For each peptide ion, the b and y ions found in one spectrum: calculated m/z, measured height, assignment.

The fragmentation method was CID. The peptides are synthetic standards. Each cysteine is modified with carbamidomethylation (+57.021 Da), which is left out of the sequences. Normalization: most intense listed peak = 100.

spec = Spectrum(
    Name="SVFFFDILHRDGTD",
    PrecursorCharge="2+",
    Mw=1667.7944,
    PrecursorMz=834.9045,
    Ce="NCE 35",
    ions=[(334.176, 13.0, "b3"), (407.141, 2.0, "y4"), (463.738, 13.0, "y8²⁺"), (481.245, 7.0, "b4"), (521.252, 2.0, "y9²⁺"), (563.242, 67.0, "y5"), (594.786, 19.0, "y10²⁺"), (628.313, 3.0, "b5"), (631.838, 9.0, "b10²⁺"), (668.320, 27.0, "y11²⁺"), (689.351, 42.0, "b11²⁺"), (700.301, 81.0, "y6"), (717.862, 16.0, "b12²⁺"), (741.854, 100.0, "y12²⁺"), (743.340, 35.0, "b6"), (768.386, 64.0, "b13²⁺"), (791.388, 33.0, "y13²⁺"), (813.385, 99.0, "y7"), (856.424, 10.0, "b7"), (926.469, 49.0, "y8"), (969.508, 8.0, "b8"), (1041.496, 44.0, "y9"), (1106.567, 27.0, "b9"), (1188.564, 36.0, "y10"), (1262.668, 8.0, "b10"), (1335.633, 15.0, "y11"), (1377.695, 1.0, "b11"), (1482.701, 6.0, "y12")]
)

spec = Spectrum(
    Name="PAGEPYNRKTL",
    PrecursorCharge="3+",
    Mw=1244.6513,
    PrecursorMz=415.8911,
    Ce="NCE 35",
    ions=[(132.102, 4.0, "y1"), (169.097, 12.0, "b2"), (226.119, 2.0, "b3"), (233.150, 6.0, "y2"), (316.198, 1.0, "y5²⁺"), (355.161, 23.0, "b4"), (361.245, 1.0, "y3"), (397.730, 3.0, "y6²⁺"), (443.214, 1.0, "b8²⁺"), (446.256, 59.0, "y7²⁺"), (452.214, 6.0, "b5"), (507.262, 19.0, "b9²⁺"), (510.777, 1.0, "y8²⁺"), (517.346, 3.0, "y4"), (539.288, 99.0, "y9²⁺"), (557.786, 5.0, "b10²⁺"), (574.807, 100.0, "y10²⁺"), (615.277, 2.0, "b6"), (631.389, 5.0, "y5"), (891.505, 3.0, "y7")]
)

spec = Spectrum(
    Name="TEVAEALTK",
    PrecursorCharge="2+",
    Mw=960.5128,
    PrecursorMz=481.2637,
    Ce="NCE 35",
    ions=[(231.098, 45.0, "b2"), (248.160, 2.0, "y2"), (330.166, 13.0, "b3"), (361.245, 1.0, "y3"), (366.219, 2.0, "y7²⁺"), (401.203, 3.0, "b4"), (432.282, 4.0, "y4"), (530.246, 1.0, "b5"), (561.324, 9.0, "y5"), (632.361, 42.0, "y6"), (714.367, 2.0, "b7"), (731.430, 100.0, "y7"), (815.415, 1.0, "b8")]
)